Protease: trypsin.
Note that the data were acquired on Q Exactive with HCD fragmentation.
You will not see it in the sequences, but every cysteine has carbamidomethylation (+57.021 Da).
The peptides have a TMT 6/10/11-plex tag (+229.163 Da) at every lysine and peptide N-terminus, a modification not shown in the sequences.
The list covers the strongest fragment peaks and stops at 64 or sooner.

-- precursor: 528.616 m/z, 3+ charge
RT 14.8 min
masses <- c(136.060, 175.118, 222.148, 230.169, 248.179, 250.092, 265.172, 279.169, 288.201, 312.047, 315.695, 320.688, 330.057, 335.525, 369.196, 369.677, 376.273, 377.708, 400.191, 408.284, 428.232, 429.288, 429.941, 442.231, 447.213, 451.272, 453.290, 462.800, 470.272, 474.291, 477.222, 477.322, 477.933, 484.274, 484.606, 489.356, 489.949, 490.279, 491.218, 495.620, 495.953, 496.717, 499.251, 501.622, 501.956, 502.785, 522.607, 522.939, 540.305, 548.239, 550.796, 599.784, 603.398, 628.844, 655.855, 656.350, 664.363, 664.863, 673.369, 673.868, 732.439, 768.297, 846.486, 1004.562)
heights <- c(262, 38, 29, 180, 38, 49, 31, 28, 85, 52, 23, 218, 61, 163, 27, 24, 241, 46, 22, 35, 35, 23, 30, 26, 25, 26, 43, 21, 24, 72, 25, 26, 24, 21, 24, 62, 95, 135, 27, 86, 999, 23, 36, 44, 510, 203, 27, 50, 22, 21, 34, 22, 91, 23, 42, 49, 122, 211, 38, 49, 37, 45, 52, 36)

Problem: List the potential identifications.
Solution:
* GRNT[Phospho]NENIK (near certain)

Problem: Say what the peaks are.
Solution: 495.953 (parent-H3PO4(3+)), 376.273 (y1), 320.688 (b4-H3PO4(2+)), 230.169 (intact tag), 603.398 (y3), 489.356 (y2), 846.486 (y5), 522.939 (parent-NH3(3+)), 377.708 (b5-H3PO4(2+)), 732.439 (y4), 499.251 (b7-H3PO4(2+)), 222.148 (b2(2+)), 279.169 (b3(2+)), 522.607 (parent-H2O(3+)), 491.218 (b6(2+)), 442.231 (b6-H3PO4(2+)), 369.677 (b4(2+)), 540.305 (b3-NH3), 548.239 (b7(2+))

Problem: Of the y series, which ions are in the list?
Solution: y1, y2, y3, y4 and y5.